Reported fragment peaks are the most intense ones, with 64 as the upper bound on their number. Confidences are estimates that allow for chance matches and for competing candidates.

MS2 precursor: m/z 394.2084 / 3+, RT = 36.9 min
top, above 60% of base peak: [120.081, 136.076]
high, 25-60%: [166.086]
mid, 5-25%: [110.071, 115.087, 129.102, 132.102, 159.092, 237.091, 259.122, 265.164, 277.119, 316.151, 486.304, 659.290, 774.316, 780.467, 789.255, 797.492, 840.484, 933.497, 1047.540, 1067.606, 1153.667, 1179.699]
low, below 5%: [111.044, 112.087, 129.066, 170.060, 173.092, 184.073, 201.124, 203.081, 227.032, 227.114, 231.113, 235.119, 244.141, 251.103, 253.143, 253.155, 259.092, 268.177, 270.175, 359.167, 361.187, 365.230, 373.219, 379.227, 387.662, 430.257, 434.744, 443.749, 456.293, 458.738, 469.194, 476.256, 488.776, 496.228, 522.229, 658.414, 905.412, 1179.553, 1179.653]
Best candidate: SRKKWAEEF
Assignment confidence: 0.99
Modified residues: none
Formula: C54H81N15O15
Theoretical neutral mass: 1179.6037 Da
Mass error: -0.2 ppm
Backbone bonds with an ion: 4 of 8
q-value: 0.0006
Source protein: Transcriptional regulator ATRX (ATRX, P46100)
Protein positions: 2094-2102
Protein's organism: Homo sapiens
Order taken from the database: S1-R2, K3-A6
Interpreted peaks:
112.087,imm R-NH3
120.081,imm F
159.092,imm W
166.086,y1
227.114,b2-NH3
244.141,b2
277.119,y2-H2O
379.227,b6^2+
434.744,b7-H2O^2+
443.749,b7^2+

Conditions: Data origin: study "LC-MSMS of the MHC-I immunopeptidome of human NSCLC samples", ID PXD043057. Source organism: Homo sapiens. The sample: material: lung tumor tissue; clinical group: non-small cell lung carcinoma; extract: MHC class I immunoprecipitation (W6/32), eluted peptides. Measurement was carried out with no protease digestion. The instrument in this experiment was orbitrap.